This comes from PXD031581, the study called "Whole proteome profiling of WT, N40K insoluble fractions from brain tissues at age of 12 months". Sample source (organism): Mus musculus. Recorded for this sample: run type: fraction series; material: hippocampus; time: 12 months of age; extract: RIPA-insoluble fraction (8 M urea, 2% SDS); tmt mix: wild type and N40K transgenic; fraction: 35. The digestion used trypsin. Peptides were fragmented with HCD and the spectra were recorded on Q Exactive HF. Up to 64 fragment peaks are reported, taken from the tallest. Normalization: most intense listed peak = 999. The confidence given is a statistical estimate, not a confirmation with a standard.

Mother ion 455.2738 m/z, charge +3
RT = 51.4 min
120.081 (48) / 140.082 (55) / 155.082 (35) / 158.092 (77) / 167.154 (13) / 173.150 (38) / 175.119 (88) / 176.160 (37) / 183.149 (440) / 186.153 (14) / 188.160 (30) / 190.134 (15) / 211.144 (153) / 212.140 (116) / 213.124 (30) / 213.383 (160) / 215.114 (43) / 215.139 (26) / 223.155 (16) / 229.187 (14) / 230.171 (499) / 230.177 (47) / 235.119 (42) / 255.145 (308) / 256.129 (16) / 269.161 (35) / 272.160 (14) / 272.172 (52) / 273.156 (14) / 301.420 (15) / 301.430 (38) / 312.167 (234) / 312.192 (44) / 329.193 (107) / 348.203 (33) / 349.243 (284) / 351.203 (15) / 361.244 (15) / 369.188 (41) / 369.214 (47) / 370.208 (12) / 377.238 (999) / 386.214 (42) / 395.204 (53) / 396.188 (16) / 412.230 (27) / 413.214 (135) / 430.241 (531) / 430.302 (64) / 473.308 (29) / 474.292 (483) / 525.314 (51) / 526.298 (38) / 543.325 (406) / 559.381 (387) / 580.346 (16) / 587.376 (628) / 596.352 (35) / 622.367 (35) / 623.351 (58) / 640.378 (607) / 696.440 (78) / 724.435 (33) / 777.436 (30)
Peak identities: y1 (175.119), y2 (272.172), y3 (329.193), y4 (430.241), y5 (543.325), y6 (640.378), y7 (777.436), b1 (377.238), b2 (474.292), b3 (587.376), b4 (724.435), y1-NH3 (158.092), y2-NH3 (255.145), y3-NH3 (312.167), y4-H2O (412.230), y4-NH3 (413.214), y5-H2O (525.314), y5-NH3 (526.298), y6-H2O (622.367), y6-NH3 (623.351), a1 (349.243), a3 (559.381), a4 (696.440), int GP (155.082), int PL-CO (183.149), int PL (211.144), int LT (215.139), int HP (235.119), int TGP (256.129), int LTG (272.160), int PLT (312.192), int PLH (348.203), int PLTG (369.214), Imm-F (120.081), whole tag (230.171)
Candidate sequences:
1. [TMT6plex]-FPLHPLTGPR | 0.99
Mods: a TMT 6/10/11-plex tag on the N-terminus | Molecular formula: C62[13C]4H103N16[15N]O14 | Precursor error: +1.5 ppm | Bonds covered: 9 of 9 | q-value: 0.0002 | Residues the ladder does not order: none